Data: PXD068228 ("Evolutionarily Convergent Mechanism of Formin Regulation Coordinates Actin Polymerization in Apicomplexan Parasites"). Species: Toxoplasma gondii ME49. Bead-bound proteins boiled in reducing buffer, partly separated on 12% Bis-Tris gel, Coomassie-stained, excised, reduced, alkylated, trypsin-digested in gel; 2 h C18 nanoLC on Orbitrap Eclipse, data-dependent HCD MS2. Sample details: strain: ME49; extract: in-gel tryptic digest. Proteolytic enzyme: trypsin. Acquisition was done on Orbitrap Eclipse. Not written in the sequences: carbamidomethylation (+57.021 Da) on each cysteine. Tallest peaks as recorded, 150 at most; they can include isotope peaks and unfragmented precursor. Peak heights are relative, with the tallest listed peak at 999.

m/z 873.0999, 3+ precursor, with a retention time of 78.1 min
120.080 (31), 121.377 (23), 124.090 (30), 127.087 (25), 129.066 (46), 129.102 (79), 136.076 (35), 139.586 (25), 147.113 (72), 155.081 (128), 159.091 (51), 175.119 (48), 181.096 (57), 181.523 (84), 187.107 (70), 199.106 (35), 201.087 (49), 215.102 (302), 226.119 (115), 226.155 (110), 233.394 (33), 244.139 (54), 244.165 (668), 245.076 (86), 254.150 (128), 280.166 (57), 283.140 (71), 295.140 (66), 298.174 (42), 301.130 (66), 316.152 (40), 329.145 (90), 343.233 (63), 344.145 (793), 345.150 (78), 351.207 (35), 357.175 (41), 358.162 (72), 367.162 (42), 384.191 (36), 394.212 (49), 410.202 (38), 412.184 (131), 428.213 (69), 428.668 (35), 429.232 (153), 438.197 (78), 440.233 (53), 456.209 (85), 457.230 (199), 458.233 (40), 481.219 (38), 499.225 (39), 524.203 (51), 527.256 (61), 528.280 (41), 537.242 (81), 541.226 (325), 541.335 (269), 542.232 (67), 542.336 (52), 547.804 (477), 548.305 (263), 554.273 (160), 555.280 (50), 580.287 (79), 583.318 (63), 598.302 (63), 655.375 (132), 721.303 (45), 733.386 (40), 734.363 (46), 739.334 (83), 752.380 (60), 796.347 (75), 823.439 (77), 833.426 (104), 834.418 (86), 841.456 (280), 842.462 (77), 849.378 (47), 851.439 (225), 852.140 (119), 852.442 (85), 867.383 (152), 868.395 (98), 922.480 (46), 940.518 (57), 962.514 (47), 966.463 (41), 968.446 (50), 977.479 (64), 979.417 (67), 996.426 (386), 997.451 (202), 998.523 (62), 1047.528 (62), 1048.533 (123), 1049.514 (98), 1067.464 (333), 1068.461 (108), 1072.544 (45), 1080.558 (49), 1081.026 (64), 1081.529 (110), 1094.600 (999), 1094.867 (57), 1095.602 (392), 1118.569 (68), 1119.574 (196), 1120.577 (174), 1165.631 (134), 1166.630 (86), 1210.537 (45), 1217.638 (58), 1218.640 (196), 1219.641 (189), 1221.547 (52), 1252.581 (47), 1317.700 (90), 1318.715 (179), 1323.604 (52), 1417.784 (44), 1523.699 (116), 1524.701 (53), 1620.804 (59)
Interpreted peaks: y1 147.113, y2 244.165, y3 343.233, y5 541.335, y6 655.375, y7 841.456, y8 940.518, y10 1094.600, y10 2+ 547.804, y11 1165.631, y11 2+ 583.318, y21 2+ 1081.026, b2 215.102, b3 344.145, b4 457.230, b5 554.273, b9 997.451, b12 1252.581, b13 1323.604, b15 1523.699, y1-H2O 129.102, y2-H2O 226.155, y7-H2O 823.439, b9-H2O 979.417, a2 187.107, a3 316.152, a4 429.232, internal PG-CO 127.087, internal PG 155.081, internal PT-H2O 181.096, internal PT 199.106, internal AE 201.087, internal PQ 226.119, internal DE 245.076, internal PGV 254.150, internal PTV-H2O 280.166, internal PQG 283.140, internal PTV 298.174, internal WN 301.130, internal DEI 358.162, internal PQGE 412.184, internal PGVW 440.233, internal PTGAE 456.209, internal PQGEE 541.226, W immonium 159.091, b3 13C 345.150, b4 13C 458.233, internal PQGEE 13C 542.232, y5 13C 542.336, y10 2+ 13C 548.305, b5 13C 555.280, y7 13C 842.462, y21 2+ 13C 1081.529, y10 13C 1095.602, y11 13C 1166.630, b15 13C 1524.701
Top candidate: VDEIPQGEEPTGAEAPGVWNPTVPK (very high)
Chemical formula: C116H177N29O40; Theoretical neutral mass: 2616.2708 Da; Mass error: +2.7 ppm; Backbone bonds with an ion: 16 of 24; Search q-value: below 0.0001; From protein: AT hook motif domain-containing protein (TGME49_278750, S8ESJ7); Protein's organism: Toxoplasma gondii; Stretches of unproven order: V1-D2, Q6-E9, P10-G12, P16-G17, P21-T22
Likely co-fragmented peptide: AGAEVVVASVEDTEIVR, 2+, precursor 872.46. Ions: b2 129.066, y1 175.119, b4 329.145, b5 428.213, y9 1047.528, y10 1118.569, y11 1217.638